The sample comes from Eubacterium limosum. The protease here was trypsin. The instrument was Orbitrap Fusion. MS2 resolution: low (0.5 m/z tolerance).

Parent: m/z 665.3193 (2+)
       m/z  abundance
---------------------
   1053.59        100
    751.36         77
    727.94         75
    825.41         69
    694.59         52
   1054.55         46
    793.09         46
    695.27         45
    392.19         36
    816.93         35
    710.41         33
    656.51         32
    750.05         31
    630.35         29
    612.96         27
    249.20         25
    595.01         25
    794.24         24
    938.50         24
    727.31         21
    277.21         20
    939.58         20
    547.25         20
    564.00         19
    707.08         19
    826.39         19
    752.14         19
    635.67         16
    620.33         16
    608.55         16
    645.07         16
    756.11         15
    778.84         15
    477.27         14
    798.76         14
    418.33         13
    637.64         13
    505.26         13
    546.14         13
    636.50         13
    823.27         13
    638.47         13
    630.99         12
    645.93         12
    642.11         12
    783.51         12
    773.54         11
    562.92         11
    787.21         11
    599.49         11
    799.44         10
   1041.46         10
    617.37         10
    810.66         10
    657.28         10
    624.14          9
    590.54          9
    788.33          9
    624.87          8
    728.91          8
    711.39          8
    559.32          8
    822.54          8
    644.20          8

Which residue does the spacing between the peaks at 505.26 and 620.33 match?
Subtraction gives 115.07, which matches the residue mass of aspartate (D) (115.03).

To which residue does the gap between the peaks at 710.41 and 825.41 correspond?
Observed difference: 115.00. Matching residue: aspartate (D). Residue mass: 115.03.

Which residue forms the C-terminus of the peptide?
That is arginine (R).

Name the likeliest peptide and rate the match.
IYDIDYETAAR
Match probability: 0.99

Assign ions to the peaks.
- a2, 249.20
- b2, 277.21
- b3, 392.19
- y4, 418.33
- a4, 477.27
- b4, 505.26
- y5, 547.25
- b5, 620.33
- p-18(2+), 656.51
- y6, 710.41
- y6 isotope, 711.39
- b6, 783.51
- y7, 825.41
- y7 isotope, 826.39
- y8, 938.50
- y9, 1053.59
- y9 isotope, 1054.55

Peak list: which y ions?
y4, y5, y6, y7, y8 and y9.

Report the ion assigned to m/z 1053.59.
m/z 1053.59 is y9: the last 9 residues (DIDYETAAR), charge 1+.

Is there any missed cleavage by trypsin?
No site was missed.

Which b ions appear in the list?
b2, b3, b4, b5 and b6.